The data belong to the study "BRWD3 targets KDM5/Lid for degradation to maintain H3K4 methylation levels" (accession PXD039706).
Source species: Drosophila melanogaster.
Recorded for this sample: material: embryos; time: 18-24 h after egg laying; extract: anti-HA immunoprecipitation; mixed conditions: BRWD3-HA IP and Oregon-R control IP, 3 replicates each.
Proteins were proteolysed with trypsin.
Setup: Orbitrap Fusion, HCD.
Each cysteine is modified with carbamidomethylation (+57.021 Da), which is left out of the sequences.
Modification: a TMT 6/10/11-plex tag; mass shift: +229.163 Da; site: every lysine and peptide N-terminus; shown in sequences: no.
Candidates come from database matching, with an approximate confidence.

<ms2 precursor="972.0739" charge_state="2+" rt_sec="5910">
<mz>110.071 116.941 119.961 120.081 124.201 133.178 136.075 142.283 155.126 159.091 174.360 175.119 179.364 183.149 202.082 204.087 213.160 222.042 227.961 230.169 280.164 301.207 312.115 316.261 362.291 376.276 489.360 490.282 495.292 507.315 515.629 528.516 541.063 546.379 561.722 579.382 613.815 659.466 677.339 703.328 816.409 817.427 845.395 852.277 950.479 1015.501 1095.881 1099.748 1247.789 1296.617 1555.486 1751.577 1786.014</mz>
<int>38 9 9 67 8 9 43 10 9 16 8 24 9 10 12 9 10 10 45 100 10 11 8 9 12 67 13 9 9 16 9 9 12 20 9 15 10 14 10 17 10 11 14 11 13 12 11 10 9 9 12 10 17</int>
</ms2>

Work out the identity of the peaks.
m/z 376.276: y1
m/z 489.360: y2
m/z 546.379: y3
m/z 659.466: y4
m/z 301.207: b1
m/z 845.395: b6
m/z 1015.501: b8
m/z 159.091: W immonium
m/z 230.169: cleaved tag

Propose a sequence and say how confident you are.
* AEGWGDGLLGVIGLK: 0.99

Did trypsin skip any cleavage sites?
No site was missed.

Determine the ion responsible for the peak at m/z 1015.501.
m/z 1015.501 corresponds to b8, i.e. the first 8 residues (AEGWGDGL), charge 1+.

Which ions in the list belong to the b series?
b1, b6 and b8.